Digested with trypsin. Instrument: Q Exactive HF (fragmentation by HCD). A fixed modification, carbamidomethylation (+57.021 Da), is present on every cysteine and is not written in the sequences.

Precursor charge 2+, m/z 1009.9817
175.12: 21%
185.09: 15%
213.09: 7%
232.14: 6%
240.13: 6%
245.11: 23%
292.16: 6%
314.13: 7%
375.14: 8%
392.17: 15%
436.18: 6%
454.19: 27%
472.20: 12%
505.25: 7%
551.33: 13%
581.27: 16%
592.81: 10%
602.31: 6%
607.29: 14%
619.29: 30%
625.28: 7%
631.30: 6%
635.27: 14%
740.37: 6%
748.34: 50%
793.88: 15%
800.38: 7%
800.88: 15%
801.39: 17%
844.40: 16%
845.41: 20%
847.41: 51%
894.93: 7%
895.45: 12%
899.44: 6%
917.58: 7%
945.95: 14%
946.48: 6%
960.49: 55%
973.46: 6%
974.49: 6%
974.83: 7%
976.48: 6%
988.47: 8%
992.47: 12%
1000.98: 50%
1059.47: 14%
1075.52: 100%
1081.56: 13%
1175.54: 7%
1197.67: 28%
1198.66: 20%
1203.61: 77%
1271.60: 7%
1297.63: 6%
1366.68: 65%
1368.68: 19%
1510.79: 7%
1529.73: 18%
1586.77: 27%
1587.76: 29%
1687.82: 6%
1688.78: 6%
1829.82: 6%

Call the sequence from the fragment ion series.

For the precursor at m/z 1009.9817 in charge state 2+, the neutral mass is 2017.949 Da.

y series from the C-terminal end, starting value H2O + H+ (19.018):
y1 175.12: +156.10 = R
y2 232.14: +57.02 = G
y3 392.17: +160.03 = C(+57.02)
y4 505.25: +113.08 = L/I
y5 619.29: +114.04 = N
y6 748.34: +129.05 = E
y7 847.41: +99.07 = V
y8 960.49: +113.08 = L/I
y9 1075.52: +115.03 = D
y10 1203.61: +128.09 = K
y11 1366.68: +163.07 = Y
y12 1529.73: +163.05 = Y
y13 1586.77: +57.04 = G
y14 1687.82: +101.05 = T
From the last y ion to the intact peptide (MH+): 331.14 = an unresolved gap

These singly charged ions give only part of the sequence: [331.14 Da]TGYYKDLVENLCGR. Any L could be I.

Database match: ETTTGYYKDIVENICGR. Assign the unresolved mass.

The gap of 331.14 is ETT, calculated 331.138.
Calculated mass 2017.942 Da; observed 2017.949 Da.

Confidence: 99%
Interpreted peaks: y1 at 175.12 | y2 at 232.14 | y3 at 392.17 | y4 at 505.25 | y5 at 619.29 | y6 at 748.34 | y7 at 847.41 | y8 at 960.49 | y9 at 1075.52 | y10 at 1203.61 | y10++ at 602.31 | y11 at 1366.68 | y12 at 1529.73 | y13 at 1586.77 | y13++ at 793.88 | y14 at 1687.82 | y14++ at 844.40 | y15++ at 894.93 | b9 at 1059.47 | b11 at 1271.60 | y3-NH3 at 375.14 | b2-H2O at 213.09 | b3-H2O at 314.13 | b5-H2O at 472.20 | b6-H2O at 635.27 | parent-H2O++ at 1000.98 | internal YK at 292.16 | y13 M+1 at 1587.76